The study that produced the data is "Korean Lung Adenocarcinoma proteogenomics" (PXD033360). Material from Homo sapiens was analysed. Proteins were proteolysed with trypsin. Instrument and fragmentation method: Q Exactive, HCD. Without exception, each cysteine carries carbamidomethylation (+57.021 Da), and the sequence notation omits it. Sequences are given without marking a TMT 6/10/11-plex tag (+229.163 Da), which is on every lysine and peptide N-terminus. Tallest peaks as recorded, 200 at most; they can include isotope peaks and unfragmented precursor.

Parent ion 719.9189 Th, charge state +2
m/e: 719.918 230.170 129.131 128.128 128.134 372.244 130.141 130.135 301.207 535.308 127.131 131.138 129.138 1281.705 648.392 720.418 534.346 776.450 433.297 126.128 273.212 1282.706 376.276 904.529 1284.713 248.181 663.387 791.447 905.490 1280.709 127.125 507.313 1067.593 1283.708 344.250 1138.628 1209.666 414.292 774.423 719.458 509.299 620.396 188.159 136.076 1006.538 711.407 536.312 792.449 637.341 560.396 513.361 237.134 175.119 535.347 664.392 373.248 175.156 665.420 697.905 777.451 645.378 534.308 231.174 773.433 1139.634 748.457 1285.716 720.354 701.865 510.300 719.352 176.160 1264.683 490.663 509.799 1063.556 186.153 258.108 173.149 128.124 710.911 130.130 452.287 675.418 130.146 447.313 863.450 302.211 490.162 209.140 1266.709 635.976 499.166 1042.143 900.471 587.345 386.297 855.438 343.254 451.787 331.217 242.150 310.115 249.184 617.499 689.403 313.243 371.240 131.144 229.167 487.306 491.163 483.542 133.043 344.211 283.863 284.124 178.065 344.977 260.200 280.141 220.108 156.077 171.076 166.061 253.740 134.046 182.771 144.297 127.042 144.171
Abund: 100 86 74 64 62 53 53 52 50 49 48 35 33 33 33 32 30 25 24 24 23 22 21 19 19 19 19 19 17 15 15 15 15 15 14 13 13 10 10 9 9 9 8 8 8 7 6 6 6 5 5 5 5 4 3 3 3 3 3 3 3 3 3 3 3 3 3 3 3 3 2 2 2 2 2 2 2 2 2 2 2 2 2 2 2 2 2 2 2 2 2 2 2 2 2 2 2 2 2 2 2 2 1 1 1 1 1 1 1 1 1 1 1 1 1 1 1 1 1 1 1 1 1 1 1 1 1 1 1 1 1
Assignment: AAYLQETGK (99%)
Mods: only the fixed ones
Theoretical neutral mass: 1437.8233 Da
Mass error: -0.1 ppm
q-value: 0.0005
Source protein: Annexin A1 (ANXA1, P04083)
Taxon: Homo sapiens
Residues the ladder does not order: none
Identified fragments:
y1	376.276
y2	433.297
y3	534.346
y4	663.387
y5	791.447
y6	904.529
y7	1067.593
y8	1138.628
b1	301.207
b2	372.244
b3	535.308
b4	648.392
b5	776.450
b6	905.490
b7	1006.538
b8	1063.556
y4-H2O	645.378
y5-H2O	773.433
y5-NH3	774.423
a1	273.212
a2	344.250
a3	507.313
a4	620.396
a5	748.457
prec-H2O 2+	710.911
prec-NH3 2+	711.407
prec 2+	719.918
internal LQ	242.150
internal QE	258.108
immonium Y	136.076
intact tag	230.170
tag reporter	126.128
tag reporter	127.125
tag reporter	127.131
tag reporter	128.124
tag reporter	128.128
tag reporter	128.134
tag reporter	129.131
tag reporter	129.138
tag reporter	130.130
tag reporter	130.135
tag reporter	130.141
tag reporter	130.146
tag reporter	131.138
tag reporter	131.144
intact tag M+1	231.174
b1 M+1	302.211
b2 M+1	373.248
y3 M+1	535.347
b3 M+1	536.312
y4 M+1	664.392
prec 2+ M+1	720.418
b5 M+1	777.451
y5 M+1	792.449
y8 M+1	1139.634